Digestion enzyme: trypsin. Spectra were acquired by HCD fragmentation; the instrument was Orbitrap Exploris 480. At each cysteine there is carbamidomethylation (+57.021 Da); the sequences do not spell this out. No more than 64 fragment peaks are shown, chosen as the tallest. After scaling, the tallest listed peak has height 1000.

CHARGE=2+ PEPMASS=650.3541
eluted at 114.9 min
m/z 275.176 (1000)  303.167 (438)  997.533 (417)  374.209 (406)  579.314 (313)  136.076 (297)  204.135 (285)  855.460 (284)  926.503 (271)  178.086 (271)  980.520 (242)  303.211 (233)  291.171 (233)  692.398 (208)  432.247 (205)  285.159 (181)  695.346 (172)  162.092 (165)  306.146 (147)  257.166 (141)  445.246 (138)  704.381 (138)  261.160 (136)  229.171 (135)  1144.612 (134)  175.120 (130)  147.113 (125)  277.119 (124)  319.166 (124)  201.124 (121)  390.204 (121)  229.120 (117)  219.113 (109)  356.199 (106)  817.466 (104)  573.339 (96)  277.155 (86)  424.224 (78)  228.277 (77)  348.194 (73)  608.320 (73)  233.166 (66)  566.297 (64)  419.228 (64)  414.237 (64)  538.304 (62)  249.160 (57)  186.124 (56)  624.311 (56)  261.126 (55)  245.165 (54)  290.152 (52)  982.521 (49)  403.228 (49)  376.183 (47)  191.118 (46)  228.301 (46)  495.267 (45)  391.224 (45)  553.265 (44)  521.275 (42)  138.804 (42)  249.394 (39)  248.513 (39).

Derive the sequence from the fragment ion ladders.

Precursor at m/z 650.3541 and 2+, hence neutral mass 1298.694 Da.

y series (read from the C-terminus; start 19.018, water plus a proton):
y1 147.113: +128.095 = K
y2 204.135: +57.022 = G
y4 432.247: +228.112 = a gap, perhaps D + L/I, or E + V, or M + P
y5 579.314: +147.067 = F
y6 692.398: +113.084 = L/I
y7 855.460: +163.062 = Y
y8 926.503: +71.043 = A
y9 997.533: +71.030 = A
y10 1144.612: +147.079 = F
Delta mass, final y ion to intact peptide (MH+): 155.09 = L/I with the terminal +42.01

b series, N-terminal end first, starting from the mass of a proton (1.007):
b ion 303.167: +302.160 = unidentified residues
b ion 374.209: +71.042 = A
b ion 445.246: +71.037 = A

That gives (+42.01)-LFAAYLF{228.112}GK; these steps do not settle the rest. L stands for leucine or isoleucine, which have the same mass.

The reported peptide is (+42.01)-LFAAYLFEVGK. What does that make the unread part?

Gap 228.112 -> EV (228.111)
Calculated mass 1298.691 Da; observed 1298.694 Da.

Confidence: 85%
Marked peaks: Y immonium (136.076); y1 (147.113); y2-H2O (186.124); int. FA-CO (191.118); int. EV-CO (201.124); y2 (204.135); int. FA (219.113); int. EV (229.120); int. LF-CO (233.166); int. YL-CO (249.160); int. LF (261.160); a2 (275.176); int. FE (277.119); int. YL (277.155); b2-H2O (285.159); int. FAA (290.152); b2 (303.167); int. AAY (306.146); int. AYL (348.194); b3-H2O (356.199); b3 (374.209); int. LFE (390.204); y4-H2O (414.237); y7-H2O++ (419.228); int. YLF (424.224); y4 (432.247); b4 (445.246); int. YLFE (553.265); y5 (579.314); y6 (692.398); y7 (855.460); y8 (926.503); y9-NH3 (980.520); y9 (997.533); y10 (1144.612)